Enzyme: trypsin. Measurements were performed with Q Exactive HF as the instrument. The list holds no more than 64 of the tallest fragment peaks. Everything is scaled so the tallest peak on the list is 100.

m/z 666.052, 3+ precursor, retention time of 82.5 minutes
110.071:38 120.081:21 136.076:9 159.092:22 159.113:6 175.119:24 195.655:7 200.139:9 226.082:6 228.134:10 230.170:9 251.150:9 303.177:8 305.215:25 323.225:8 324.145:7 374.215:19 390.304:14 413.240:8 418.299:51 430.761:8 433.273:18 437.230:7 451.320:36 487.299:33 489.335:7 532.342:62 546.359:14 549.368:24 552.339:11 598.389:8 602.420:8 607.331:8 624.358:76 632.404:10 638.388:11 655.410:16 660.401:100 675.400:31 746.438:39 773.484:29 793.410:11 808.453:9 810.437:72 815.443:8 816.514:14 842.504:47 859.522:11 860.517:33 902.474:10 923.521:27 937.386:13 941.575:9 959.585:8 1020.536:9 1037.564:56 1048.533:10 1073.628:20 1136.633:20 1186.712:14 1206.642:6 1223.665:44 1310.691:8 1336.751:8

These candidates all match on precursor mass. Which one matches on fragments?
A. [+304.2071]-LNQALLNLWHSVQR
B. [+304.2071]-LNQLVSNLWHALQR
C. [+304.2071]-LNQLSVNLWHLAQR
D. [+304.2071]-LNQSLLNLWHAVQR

The answer is C.

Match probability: 99%
Matched peaks: 175.119 is y1, 303.177 is y2, 374.215 is y3, 487.299 is y4, 624.358 is y5, 810.437 is y6, 923.521 is y7, 1037.564 is y8, 1136.633 is y9, 1223.665 is y10, 1336.751 is y11, 418.299 is b1, 532.342 is b2, 660.401 is b3, 773.484 is b4, 860.517 is b5, 959.585 is b6, 1073.628 is b7, 1186.712 is b8, 607.331 is y5-17, 793.410 is y6-17, 1020.536 is y8-17, 1206.642 is y10-17, 842.504 is b5-18, 941.575 is b6-18, 390.304 is a1, 632.404 is a3, 200.139 is int(NL-28), 228.134 is int(NL), 251.150 is int(HL), 324.145 is int(WH), 437.230 is int(LWH), 110.071 is imm H, 159.092 is imm W, 305.215 is whole tag